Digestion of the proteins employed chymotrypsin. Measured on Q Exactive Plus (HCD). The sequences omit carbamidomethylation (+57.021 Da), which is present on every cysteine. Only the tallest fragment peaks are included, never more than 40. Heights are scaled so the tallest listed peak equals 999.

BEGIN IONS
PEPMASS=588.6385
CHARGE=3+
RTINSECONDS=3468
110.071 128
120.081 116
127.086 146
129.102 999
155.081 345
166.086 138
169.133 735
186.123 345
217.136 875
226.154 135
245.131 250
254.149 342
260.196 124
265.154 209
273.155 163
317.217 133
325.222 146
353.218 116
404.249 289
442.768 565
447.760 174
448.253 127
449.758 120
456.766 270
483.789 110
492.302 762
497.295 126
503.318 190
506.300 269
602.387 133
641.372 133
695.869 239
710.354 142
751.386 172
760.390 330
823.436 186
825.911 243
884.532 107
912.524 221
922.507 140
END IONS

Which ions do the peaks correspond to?
260.196 → y2
317.217 → y3
404.249 → y4
503.318 → y5
602.387 → y6
695.869 → y14 2+
760.390 → y15 2+
825.911 → y16 2+
245.131 → b2
751.386 → y15-H2O 2+
217.136 → a2
273.155 → internal SGK

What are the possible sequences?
{"IMESGAKGCEVVVSGKL": "near certain, 99%"}

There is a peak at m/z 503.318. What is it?
The m/z 503.318 peak is y5, meaning the last 5 residues (VSGKL), charge 1+.